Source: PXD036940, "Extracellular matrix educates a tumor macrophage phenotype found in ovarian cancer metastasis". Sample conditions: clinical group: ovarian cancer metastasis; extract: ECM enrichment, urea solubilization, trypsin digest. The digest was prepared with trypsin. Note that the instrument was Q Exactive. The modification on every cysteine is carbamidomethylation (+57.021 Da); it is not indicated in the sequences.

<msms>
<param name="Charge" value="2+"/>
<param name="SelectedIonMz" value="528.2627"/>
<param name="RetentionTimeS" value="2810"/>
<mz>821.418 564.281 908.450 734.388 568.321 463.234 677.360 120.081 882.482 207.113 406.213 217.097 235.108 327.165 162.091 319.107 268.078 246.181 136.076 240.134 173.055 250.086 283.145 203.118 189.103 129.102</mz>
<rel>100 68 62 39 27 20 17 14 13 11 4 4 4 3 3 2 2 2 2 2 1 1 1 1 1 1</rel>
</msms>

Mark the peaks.
246.18 -> y2+ | 406.21 -> y3+ | 463.23 -> y4+ | 564.28 -> y5+ | 677.36 -> y6+ | 734.39 -> y7+ | 821.42 -> y8+ | 908.45 -> y9+ | 235.11 -> b2+ | 129.10 -> y1-H2O+ | 217.10 -> b2-H2O+ | 207.11 -> a2+ | 319.11 -> int(TGC) | 120.08 -> imm(F)

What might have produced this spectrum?
FSSGITGCVK [very high, 99%]

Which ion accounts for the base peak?
Ion y8+ is the peak at m/z 821.418: the last 8 residues (SGITGCVK), charge 1+.

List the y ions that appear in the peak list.
y2, y3, y4, y5, y6, y7, y8 and y9.